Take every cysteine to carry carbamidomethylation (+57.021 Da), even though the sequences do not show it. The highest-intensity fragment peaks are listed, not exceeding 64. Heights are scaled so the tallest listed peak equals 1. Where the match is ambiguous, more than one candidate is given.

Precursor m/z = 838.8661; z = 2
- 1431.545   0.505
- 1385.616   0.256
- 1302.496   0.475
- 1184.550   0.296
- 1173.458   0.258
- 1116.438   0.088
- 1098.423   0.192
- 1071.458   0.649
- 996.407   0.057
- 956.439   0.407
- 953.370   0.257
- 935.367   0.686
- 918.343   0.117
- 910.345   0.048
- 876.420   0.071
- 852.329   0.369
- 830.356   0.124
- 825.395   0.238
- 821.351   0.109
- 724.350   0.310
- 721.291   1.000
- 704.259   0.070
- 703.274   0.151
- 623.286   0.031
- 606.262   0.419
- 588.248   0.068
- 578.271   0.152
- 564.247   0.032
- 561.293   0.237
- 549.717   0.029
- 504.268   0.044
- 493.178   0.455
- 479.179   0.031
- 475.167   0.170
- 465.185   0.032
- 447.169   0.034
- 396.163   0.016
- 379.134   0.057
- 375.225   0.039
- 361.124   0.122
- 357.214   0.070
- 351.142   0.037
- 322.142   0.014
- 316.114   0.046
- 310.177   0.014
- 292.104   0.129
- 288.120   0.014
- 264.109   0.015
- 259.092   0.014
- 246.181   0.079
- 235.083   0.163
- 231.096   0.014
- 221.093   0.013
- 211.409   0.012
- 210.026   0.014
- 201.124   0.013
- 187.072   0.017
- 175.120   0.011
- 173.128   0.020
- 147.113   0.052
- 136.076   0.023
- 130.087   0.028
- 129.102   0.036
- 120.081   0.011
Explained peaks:
mz,ion
129.102,y1-H2O
130.087,y1-NH3
136.076,Imm-Y
147.113,y1
187.072,internal GE
221.093,internal YG
231.096,internal EE-CO
235.083,b2
246.181,y2
259.092,internal EE
264.109,a3
292.104,b3
316.114,internal GEE
322.142,internal TYG
351.142,a4
357.214,y3-H2O
361.124,b4-H2O
375.225,y3
379.134,b4
465.185,a5
475.167,b5-H2O
479.179,internal YGEE
493.178,b5
504.268,y4
549.717,b10-H2O^2+
561.293,y5
578.271,a6
588.248,b6-H2O
606.262,b6
703.274,b7-H2O
704.259,b7-NH3
721.291,b7
724.350,y6
825.395,y7
830.356,parent-NH3^2+
852.329,b8
935.367,b9-H2O
953.370,b9
956.439,y8
1071.458,y9
1098.423,b10-H2O
1116.438,b10
1173.458,b11
1184.550,y10
1302.496,b12
1385.616,y12
1431.545,b13
Best candidate: HN[-17.0265]GSNLDMTYGEEVK
Conf.: 0.70

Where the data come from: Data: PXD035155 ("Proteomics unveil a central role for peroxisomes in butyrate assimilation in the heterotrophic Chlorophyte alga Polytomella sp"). The biological source of the sample is Polytomella sp. SAG 198.80. Sample conditions: strain: SAG 198.80; material: cells; medium: HBP medium with butyrate (1 gC/L); time: exponential growth phase. Proteolysis was carried out with trypsin. MS/MS acquired on Q Exactive HF.